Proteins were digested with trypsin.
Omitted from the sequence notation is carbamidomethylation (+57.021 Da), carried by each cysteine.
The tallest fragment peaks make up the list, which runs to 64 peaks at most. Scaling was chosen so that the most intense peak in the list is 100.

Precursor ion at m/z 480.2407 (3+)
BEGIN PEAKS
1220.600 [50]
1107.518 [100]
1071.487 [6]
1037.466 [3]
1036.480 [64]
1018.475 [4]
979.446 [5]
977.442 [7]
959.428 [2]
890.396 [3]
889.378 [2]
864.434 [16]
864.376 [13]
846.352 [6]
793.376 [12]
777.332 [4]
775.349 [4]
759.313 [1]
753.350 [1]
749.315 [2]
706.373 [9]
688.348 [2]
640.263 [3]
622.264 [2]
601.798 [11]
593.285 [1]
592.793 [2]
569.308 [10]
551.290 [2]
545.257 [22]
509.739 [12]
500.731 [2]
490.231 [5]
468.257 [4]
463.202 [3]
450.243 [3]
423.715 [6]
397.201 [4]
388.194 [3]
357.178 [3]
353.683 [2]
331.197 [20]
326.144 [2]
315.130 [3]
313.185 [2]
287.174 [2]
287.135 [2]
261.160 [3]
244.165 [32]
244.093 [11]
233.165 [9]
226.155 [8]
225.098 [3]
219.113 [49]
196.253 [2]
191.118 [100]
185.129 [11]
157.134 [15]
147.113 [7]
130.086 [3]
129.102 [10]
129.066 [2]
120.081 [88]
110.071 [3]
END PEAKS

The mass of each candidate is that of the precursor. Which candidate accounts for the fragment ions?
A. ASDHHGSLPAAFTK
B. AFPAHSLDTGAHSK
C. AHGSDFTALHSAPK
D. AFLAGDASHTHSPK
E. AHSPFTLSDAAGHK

Choice D, AFLAGDASHTHSPK.

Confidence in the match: 99%
Annotation:
imm H 110.071
imm F 120.081
int(AG) 129.066
y1-H2O 129.102
y1-NH3 130.086
y1 147.113
int(LA-CO) 157.134
int(LA) 185.129
a2 191.118
b2 219.113
int(SH) 225.098
y2-H2O 226.155
int(FL-CO) 233.165
int(AGD) 244.093
y2 244.165
int(FL) 261.160
y3-H2O 313.185
int(AGDA) 315.130
int(SHT) 326.144
y3 331.197
y6++ 353.683
int(LAGD) 357.178
y7-H2O++ 388.194
y7++ 397.201
y8-H2O++ 423.715
y4-H2O 450.243
int(SHTH) 463.202
y4 468.257
y9++ 490.231
y10-H2O++ 509.739
y11-H2O++ 545.257
y5-H2O 551.290
y5 569.308
y12-H2O++ 601.798
y6-H2O 688.348
y6 706.373
y8 864.434
y9 979.446
y10-H2O 1018.475
y10 1036.480
y11 1107.518
y12 1220.600